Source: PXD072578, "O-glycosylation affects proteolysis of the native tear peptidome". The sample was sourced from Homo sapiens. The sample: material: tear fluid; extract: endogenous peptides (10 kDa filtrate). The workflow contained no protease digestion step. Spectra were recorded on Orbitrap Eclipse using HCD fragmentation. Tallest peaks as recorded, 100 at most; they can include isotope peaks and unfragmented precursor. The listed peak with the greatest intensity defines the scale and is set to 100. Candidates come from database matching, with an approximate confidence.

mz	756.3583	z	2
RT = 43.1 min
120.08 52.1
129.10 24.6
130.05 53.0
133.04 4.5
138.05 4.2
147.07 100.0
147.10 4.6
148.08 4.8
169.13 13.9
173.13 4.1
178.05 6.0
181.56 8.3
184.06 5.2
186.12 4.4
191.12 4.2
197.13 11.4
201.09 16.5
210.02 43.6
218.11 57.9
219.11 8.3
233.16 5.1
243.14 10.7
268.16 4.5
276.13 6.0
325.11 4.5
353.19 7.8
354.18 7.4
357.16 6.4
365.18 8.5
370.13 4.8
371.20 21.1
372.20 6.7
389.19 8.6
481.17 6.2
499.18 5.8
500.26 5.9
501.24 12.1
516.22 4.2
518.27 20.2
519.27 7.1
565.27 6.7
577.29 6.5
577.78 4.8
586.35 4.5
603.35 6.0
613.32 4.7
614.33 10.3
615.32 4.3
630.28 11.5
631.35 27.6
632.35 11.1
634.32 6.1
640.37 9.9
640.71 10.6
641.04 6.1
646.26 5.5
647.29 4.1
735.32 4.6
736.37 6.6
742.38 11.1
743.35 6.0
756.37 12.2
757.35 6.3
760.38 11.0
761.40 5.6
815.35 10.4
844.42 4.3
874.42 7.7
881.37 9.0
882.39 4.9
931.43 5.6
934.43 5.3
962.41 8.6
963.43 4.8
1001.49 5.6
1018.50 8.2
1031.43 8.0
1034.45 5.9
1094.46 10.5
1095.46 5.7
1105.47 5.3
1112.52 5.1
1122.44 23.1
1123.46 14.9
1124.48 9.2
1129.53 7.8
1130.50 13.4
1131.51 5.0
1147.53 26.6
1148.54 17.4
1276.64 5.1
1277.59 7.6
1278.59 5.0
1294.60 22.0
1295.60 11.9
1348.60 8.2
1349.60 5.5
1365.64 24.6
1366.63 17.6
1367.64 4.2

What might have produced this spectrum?
- GGKQFIENGSEFAQ, 99%

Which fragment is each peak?
- 120.08: imm. F
- 130.05: y1-NH3
- 147.07: y1
- 148.08: y1 isotope
- 186.12: internal-GK
- 191.12: internal-FA-CO
- 201.09: y2-NH3
- 218.11: y2
- 219.11: internal-FA
- 243.14: b3
- 276.13: internal-QF
- 353.19: b4-H2O
- 354.18: b4-NH3
- 365.18: y3
- 371.20: b4
- 500.26: b5-H2O
- 501.24: b5-NH3
- 518.27: b5
- 519.27: b5 isotope
- 565.27: b11-H2O^2+
- 614.33: b6-NH3
- 631.35: b6
- 632.35: b6 isotope
- 742.38: b7-H2O
- 760.38: b7
- 881.37: y8
- 1018.50: b10
- 1124.48: y10-NH3
- 1129.53: b11-H2O
- 1130.50: b11-NH3
- 1131.51: b11-NH3 isotope
- 1147.53: b11
- 1148.54: b11 isotope
- 1277.59: b12-NH3
- 1278.59: b12-NH3 isotope
- 1294.60: b12
- 1295.60: b12 isotope
- 1348.60: b13-NH3
- 1349.60: b13-NH3 isotope
- 1365.64: b13

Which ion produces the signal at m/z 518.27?
The ion observed at m/z 518.27 is b5. It represents the first 5 residues (GGKQF), charge 1+.

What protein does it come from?
Extracellular glycoprotein lacritin (LACRT, Q9GZZ8), residues 112 to 125.

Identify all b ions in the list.
b3, b4, b5, b6, b7, b10, b11, b12 and b13.